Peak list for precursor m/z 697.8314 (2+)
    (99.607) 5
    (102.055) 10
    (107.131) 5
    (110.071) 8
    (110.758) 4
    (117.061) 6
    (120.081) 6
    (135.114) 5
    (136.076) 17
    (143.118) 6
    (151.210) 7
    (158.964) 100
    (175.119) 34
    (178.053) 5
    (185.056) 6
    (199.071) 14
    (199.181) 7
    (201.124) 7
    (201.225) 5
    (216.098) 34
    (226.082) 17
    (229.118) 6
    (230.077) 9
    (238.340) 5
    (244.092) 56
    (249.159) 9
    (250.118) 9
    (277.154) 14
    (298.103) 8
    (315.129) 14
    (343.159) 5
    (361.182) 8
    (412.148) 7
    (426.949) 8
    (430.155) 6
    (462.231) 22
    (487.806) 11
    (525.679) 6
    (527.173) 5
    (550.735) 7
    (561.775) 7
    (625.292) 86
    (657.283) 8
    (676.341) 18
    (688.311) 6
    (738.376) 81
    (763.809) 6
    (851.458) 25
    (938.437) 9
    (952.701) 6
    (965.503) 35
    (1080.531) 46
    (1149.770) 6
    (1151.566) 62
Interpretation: NEADNLIYTADR
P(correct): 99%
Mods: none
Molecular formula: C58H91N17O23
Intensity explained: 67%
Backbone bonds with an ion: 9 of 11
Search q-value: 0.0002
Protein: Chaperone protein DnaK (dnaK, A0A2K5ANM8)
Residues: 516-527
Taxon: Candidatus Nitrosocaldus
Order not fixed by the main ion series: N1-E2, A10-D11
Fragment ions: y1+ +R at 175.119; y3+ +AD at 361.182; y4+ +T at 462.231; y5+ +Y at 625.292; y6+ +I at 738.376; y7+ +L at 851.458; y8+ +N at 965.503; y9+ +D at 1080.531; y10+ +A at 1151.566; b2+ +NE at 244.092; b3+ +A at 315.129; b4+ +D at 430.155; b6+ +NL at 657.283; b2-H2O+ at 226.082; b3-NH3+ at 298.103; b4-H2O+ at 412.148; b5-NH3+ at 527.173; a2+ at 216.098; internal-DN at 230.077; internal-IY-CO at 249.159; internal-IY at 277.154; internal-DNL at 343.159; Imm-E at 102.055; Imm-Y at 136.076

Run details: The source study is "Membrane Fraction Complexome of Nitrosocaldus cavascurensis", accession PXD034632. The biological source of the sample is Candidatus Nitrosocaldus cavascurensis. The study investigates the subunit composition of the archaeal ammonia monooxygenase (AMO) complex using blue-native PAGE complexome profiling of membrane protein complexes. This dataset covers the thermophilic ammonia-oxidizing archaeon Nitrosocaldus cavascurensis, grown as a bioreactor batch culture; selected gel bands from one membrane preparation were analysed by mass spectrometry. Sample details: material: cell membrane fraction; medium: freshwater medium with 1 mM ammonium chloride and 1 mM pyruvate; setting: bioreactor batch culture at 68 °C, pH 7.0; extract: n-dodecyl-beta-D-maltoside solubilized membrane proteins, blue-native PAGE gel bands. Cleavage enzyme: trypsin. Measured on Q Exactive HF. Multiply charged fragments may be listed at their singly charged m/z, since the data were charge-deconvoluted.